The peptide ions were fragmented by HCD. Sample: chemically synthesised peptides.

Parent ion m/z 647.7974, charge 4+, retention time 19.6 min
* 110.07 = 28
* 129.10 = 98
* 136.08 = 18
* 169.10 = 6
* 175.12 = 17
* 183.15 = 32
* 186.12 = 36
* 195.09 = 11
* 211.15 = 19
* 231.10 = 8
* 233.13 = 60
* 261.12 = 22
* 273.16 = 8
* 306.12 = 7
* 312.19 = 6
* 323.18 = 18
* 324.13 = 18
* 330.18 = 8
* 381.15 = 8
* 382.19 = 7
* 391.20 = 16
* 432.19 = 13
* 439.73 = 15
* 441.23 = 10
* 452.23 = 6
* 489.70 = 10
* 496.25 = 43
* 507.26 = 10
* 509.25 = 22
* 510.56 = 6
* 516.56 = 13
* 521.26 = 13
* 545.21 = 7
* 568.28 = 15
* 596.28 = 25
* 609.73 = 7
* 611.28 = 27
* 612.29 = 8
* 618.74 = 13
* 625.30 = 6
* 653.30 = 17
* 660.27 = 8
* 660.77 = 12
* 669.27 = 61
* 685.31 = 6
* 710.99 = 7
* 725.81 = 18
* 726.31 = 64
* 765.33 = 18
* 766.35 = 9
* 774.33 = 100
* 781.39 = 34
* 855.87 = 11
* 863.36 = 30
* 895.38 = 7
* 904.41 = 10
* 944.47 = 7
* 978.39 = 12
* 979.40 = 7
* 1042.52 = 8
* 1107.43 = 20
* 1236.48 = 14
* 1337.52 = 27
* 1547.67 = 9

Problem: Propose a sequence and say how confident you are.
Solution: SGKGEHGKPYPLTEEDHDDSAYR
Certainty: very high
Close rivals: none close

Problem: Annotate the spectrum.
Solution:
* 110.07 = immonium H
* 136.08 = immonium Y
* 175.12 = y1
* 183.15 = int PL-CO
* 186.12 = int GK
* 195.09 = int HG
* 211.15 = int PL
* 231.10 = int TE
* 233.13 = int PY-CO
* 261.12 = int PY
* 273.16 = b3
* 306.12 = int GEH-H2O
* 312.19 = int PLT
* 323.18 = int HGK
* 324.13 = int GEH
* 330.18 = b4
* 381.15 = int GEHG
* 382.19 = b8-H2O^2
* 391.20 = b8^2
* 432.19 = y7^2
* 439.73 = b9^2
* 452.23 = int KGEH
* 489.70 = y8^2
* 496.25 = y4
* 516.56 = y13^3
* 521.26 = b10^2
* 545.21 = y9-H2O^2
* 568.28 = a6
* 596.28 = b6
* 609.73 = y10-H2O^2
* 611.28 = y5
* 618.74 = y10^2
* 653.30 = b7
* 669.27 = y11^2
* 685.31 = int PLTEED
* 725.81 = y12^2
* 726.31 = y6
* 765.33 = y13-H2O^2
* 774.33 = y13^2
* 781.39 = b8
* 855.87 = y14^2
* 863.36 = y7
* 895.38 = y15-H2O^2
* 978.39 = y8
* 1107.43 = y9
* 1236.48 = y10
* 1337.52 = y11
* 1547.67 = y13

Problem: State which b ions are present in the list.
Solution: b3, b4, b6, b7, b8, b9 and b10.

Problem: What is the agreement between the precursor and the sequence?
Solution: The mass error is +1.1 ppm, as the calculated m/z is 647.7967.

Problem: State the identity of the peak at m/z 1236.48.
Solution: Peak m/z 1236.48 -> y10: the last 10 residues (EEDHDDSAYR), charge 1+.

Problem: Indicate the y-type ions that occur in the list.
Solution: y1, y4, y5, y6, y7, y8, y9, y10, y11, y12, y13 and y14.